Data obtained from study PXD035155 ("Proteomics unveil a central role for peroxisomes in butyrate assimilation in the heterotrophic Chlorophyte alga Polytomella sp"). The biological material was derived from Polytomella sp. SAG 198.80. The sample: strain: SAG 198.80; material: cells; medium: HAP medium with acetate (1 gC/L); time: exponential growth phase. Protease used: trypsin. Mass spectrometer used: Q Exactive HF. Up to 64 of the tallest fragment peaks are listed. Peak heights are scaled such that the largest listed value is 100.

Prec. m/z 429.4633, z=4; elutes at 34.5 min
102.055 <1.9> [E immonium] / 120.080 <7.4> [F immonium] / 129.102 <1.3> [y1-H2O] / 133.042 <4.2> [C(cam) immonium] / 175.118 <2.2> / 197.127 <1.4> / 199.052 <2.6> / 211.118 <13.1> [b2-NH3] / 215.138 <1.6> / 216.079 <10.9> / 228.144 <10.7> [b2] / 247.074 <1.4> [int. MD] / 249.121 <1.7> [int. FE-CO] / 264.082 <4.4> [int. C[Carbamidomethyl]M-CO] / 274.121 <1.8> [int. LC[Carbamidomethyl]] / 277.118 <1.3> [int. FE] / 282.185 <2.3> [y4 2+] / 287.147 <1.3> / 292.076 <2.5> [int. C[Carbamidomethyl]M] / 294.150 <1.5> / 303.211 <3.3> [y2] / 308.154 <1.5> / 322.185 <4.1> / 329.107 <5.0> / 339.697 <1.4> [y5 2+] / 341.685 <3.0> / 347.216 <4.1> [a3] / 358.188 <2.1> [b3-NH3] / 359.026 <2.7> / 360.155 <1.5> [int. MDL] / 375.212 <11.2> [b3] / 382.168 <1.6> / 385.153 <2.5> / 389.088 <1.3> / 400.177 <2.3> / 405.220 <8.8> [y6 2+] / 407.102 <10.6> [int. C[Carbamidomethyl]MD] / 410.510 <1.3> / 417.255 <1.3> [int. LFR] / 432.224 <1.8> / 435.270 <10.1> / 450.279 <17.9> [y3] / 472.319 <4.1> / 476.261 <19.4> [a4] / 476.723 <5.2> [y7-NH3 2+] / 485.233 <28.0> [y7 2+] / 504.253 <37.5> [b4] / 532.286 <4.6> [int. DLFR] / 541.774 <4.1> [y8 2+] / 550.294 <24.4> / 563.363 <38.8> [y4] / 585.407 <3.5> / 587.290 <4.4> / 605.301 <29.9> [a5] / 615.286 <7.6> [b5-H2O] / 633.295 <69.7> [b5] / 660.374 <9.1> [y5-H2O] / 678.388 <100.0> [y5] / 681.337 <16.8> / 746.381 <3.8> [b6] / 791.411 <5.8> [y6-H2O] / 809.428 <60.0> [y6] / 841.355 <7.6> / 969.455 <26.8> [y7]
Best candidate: ARFEELC[Carbamidomethyl]MDLFRK
Estimated confidence: secure, 99%
Formula: C75H119N21O21S2
Error: -5.2 ppm
Explained intensity: 83%
Bond coverage: 10 of 12
Order not shown by the fragments: A1-R2, R12-K13